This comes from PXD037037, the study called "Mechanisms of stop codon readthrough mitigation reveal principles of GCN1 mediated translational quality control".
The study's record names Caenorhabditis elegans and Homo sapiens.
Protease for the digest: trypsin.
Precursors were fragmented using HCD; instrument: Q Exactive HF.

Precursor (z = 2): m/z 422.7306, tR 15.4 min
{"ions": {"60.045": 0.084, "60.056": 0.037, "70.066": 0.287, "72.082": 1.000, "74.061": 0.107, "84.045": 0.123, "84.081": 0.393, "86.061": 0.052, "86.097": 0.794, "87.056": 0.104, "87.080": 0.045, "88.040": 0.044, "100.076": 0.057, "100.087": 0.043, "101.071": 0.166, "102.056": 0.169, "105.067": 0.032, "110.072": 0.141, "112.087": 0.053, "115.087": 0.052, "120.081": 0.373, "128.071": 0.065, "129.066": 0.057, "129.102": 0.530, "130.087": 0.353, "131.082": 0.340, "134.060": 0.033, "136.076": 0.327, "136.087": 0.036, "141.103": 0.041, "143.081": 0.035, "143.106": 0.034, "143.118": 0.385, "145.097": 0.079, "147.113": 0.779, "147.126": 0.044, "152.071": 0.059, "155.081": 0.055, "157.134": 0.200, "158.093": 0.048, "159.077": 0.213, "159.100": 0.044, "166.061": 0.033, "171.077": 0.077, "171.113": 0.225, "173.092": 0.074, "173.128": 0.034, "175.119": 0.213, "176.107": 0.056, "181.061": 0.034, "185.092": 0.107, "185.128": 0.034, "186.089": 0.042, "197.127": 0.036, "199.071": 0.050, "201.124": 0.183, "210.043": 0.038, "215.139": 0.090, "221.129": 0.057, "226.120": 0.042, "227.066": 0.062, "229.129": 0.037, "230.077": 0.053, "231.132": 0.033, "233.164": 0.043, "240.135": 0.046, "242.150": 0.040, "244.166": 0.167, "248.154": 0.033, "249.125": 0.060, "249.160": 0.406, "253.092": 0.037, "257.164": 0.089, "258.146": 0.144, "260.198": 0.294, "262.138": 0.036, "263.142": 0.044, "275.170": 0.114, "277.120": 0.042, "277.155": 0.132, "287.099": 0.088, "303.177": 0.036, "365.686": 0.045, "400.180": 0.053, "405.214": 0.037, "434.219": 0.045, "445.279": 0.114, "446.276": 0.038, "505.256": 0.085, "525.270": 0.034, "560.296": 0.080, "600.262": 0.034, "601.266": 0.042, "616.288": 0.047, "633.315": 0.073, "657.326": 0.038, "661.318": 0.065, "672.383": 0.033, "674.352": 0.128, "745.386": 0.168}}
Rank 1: VANDGLQK
Confidence: very high
Alternatives: none found
Elemental formula: C35H61N11O13 | Calculated monoisotopic mass: 843.4450 Da | Share of listed intensity explained: 47% | Cleavages seen: 6 of 7 | Protein match: BPI1 domain-containing protein (CELE_F10D11.6, H9G2Z8) | Species: Caenorhabditis elegans | Neutral mass: 843.447 Da | Order not shown by the fragments: G5-L6
Marked peaks:
- imm(V), 72.082
- imm(L/I), 86.097
- y1, 147.113
- y1-H2O, 129.102
- imm(K-NH3), 84.081
- a2, 143.118
- y1-NH3, 130.087
- b2, 171.113
- y7, 745.386
- imm(Q), 101.071
- y2-NH3, 258.146
- y6, 674.352
- imm(Q-NH3), 84.045
- y4, 445.279
- y2, 275.170
- imm(N), 87.056
- a3, 257.164
- internal-NDG, 287.099
- y5, 560.296
- b4, 400.180
- imm(D), 88.040
- y6-NH3, 657.326